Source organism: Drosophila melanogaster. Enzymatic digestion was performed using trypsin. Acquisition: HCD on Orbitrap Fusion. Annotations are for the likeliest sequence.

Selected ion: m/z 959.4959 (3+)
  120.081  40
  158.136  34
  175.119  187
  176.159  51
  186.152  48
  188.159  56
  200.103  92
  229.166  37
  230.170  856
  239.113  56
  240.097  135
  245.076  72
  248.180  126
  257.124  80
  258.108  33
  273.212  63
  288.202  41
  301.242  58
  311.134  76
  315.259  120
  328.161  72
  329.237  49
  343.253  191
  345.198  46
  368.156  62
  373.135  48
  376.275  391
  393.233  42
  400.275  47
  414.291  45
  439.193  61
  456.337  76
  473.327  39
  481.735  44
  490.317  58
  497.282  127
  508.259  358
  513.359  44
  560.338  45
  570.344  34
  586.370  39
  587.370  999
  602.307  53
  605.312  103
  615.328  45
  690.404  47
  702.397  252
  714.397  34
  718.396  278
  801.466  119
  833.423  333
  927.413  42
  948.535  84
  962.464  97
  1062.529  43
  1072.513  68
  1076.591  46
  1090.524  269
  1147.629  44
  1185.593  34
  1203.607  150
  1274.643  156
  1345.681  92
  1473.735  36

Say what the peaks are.
y_1 +K(tmt) at 376.275; y_2 +N at 490.317; y_3 +P at 587.370; y_4 +D at 702.397; y_5 +V at 801.466; y_6 +F at 948.535; y_7 +Q at 1076.591; y_8 +A at 1147.629; b_1 +(tmt)-Y at 393.233; b_2 +D at 508.259; b_3 +P at 605.312; b_4 +I at 718.396; b_5 +D at 833.423; b_6 +E at 962.464; b_7 +Q at 1090.524; b_8 +L at 1203.607; b_9 +A at 1274.643; b_10 +A at 1345.681; b_11 +Q at 1473.735; y_3-17 at 570.344; b_7-18 at 1072.513; b_8-18 at 1185.593; a_4 at 690.404; a_7 at 1062.529; int AQ at 200.103; int EQ-18 at 240.097; int DE at 245.076; int QQ at 257.124; int EQ at 258.108; int AQQ at 328.161; int DEQ at 373.135; immonium F at 120.081; intact tag at 230.170

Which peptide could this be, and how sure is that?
{"(tmt)-YDPIDEQLAAQQQAQFVDPNK(tmt)": "secure"}